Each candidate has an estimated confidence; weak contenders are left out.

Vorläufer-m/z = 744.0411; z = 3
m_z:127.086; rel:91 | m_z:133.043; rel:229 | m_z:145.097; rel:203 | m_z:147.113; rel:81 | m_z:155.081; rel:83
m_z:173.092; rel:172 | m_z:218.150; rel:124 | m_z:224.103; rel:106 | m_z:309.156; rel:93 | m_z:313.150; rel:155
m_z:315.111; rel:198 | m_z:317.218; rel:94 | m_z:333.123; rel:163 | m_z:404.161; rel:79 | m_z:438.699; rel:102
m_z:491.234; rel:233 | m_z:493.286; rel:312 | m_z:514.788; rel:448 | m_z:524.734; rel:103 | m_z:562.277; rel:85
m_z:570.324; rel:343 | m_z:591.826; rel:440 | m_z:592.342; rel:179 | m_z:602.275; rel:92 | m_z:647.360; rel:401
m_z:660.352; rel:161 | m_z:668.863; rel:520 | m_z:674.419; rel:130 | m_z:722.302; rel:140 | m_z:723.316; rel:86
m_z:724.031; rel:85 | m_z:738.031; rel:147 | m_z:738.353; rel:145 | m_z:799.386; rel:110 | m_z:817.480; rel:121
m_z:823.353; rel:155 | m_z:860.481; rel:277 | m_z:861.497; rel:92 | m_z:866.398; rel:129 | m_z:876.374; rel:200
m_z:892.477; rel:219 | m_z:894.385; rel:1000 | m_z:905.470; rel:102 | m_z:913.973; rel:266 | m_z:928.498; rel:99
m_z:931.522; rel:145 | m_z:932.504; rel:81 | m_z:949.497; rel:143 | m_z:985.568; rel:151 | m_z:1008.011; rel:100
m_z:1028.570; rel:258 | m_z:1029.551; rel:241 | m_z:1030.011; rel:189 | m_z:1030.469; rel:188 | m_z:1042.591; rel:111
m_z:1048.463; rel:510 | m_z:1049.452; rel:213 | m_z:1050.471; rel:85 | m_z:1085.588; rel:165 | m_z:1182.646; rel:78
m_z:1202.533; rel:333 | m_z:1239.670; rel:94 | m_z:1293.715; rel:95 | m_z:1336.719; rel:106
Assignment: ATC(+57.02)APQHGAPGPGPADASK(+43.01)VVAK [probable, 90%]
Monoisotopic mass: 2229.0960 Da; Precursor error: +2.4 ppm; Bonds covered: 15 of 22; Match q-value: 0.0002; Species: Homo sapiens; Order taken from the database: A1-T2, P5-G8, D16-A17, S18-V20
Assignments: C(cam) immonium 133.043 | a2 145.097 | y1 147.113 | b2-H2O 155.081 | b2 173.092 | y2 218.150 | int. PGPG 309.156 | b3-H2O 315.111 | y3 317.218 | b3 333.123 | b4 404.161 | int. PQHGA 491.234 | y10^2+ 514.788 | b11^2+ 524.734 | y12^2+ 591.826 | y14-NH3^2+ 660.352 | y14^2+ 668.863 | y6 674.419 | parent-H2O^3+ 738.031 | b8 823.353 | y8 860.481 | a9 866.398 | b9-H2O 876.374 | b9 894.385 | y19-NH3^2+ 905.470 | y19^2+ 913.973 | y9 931.522 | y20^2+ 949.497 | y10 1028.570 | b11 1048.463 | y11 1085.588 | y12 1182.646 | b13 1202.533 | y13 1239.670 | y14 1336.719

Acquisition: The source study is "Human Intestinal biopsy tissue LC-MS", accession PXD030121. The specimen is from Homo sapiens. Recorded for this sample: material: colon biopsy tissue; clinical group: severe ulcerative colitis; treatment: none (no infliximab history). Protease: trypsin. Mass spectrometer Orbitrap Exploris 480, fragmentation HCD.